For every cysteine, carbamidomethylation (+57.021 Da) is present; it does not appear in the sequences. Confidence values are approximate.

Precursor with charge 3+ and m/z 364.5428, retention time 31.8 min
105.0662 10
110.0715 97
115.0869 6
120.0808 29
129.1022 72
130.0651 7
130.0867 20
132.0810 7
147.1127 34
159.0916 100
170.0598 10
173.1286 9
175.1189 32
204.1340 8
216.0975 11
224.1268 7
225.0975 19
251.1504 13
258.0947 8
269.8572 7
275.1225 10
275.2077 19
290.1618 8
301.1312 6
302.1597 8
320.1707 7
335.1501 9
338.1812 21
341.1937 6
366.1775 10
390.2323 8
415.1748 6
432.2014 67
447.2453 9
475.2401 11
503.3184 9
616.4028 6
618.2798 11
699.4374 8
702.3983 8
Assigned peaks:
y1-H2O 129.1022
y1-NH3 130.0867
y1 147.1127
a2 173.1286
y2 275.2077
y3 390.2323
y4 503.3184
y5 616.4028
y6-CH4SO 699.4374
Interpretation: LSQM[+15.9949]ILDKK
Match confidence: fairly confident
Next best: nothing close
Modified residues: oxidation on M4
Calculated monoisotopic mass: 1090.6056 Da
Bond coverage: 5 of 8
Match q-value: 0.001
Taxon: Homo sapiens
Measured neutral mass: 1090.607 Da

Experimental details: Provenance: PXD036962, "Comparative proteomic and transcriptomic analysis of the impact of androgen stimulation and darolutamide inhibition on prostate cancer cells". Taxon: Homo sapiens. Conditions of this sample: strain: VCaP; material: prostate cancer cell line. Proteolysis: trypsin. Instrument: Q Exactive Plus (fragmentation by HCD).